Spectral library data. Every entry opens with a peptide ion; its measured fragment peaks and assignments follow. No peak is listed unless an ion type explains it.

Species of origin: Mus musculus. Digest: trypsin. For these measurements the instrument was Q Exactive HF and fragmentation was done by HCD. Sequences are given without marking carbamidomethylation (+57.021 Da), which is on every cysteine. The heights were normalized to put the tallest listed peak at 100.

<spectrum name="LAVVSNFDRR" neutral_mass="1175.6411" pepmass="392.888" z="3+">
<productMz>112.088 120.081 143.118 157.134 158.093 166.114 171.113 171.149 175.119 185.129 199.145 202.083 270.182 313.210 314.194 331.220 397.699 429.223 447.233 496.768 532.287 576.290 690.336 776.381 777.365 876.434</productMz>
<intensity>5.9 30.4 30.5 45.6 13.4 12.2 17.9 25.3 100.0 25.0 13.0 9.1 5.8 10.9 13.6 27.4 8.8 4.9 8.9 6.1 9.0 5.8 3.9 8.4 25.2 8.8</intensity>
<ann>"imm. R-17" "imm. F" "int(AV-28)" "a2" "y1-17" "y2^2" "int(AV)" "int(VV-28)" "y1" "b2" "int(VV)" "int(SN)" "int(AVV)" "y2-18" "y2-17" "y2" "y6^2" "y3-17" "y7^2" "y8^2" "y9^2" "y4-17" "y5-17" "y6-18" "y6-17" "y7-17"</ann>
</spectrum>
Confidence: 99%

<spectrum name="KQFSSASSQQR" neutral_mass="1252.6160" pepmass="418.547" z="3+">
<productMz>120.081 158.093 175.119 240.135 257.161 286.151 303.178 387.203 404.230 413.226 414.210 431.237 473.251 501.242 518.269 560.283 578.294 587.290 605.301 649.329</productMz>
<intensity>32.6 19.4 100.0 20.1 14.9 30.0 42.5 8.5 10.4 8.9 32.1 44.1 18.3 8.5 79.9 19.7 19.0 13.0 78.8 15.0</intensity>
<ann>"b2-18^2" "y1-17" "y1" "b2-17" "b2" "y2-17" "y2" "b3-17" "b3" "y3-18" "y3-17" "y3" "b4-18" "y4-17" "y4" "b5-18" "b5" "y5-18" "y5" "b6"</ann>
</spectrum>
Confidence: 99%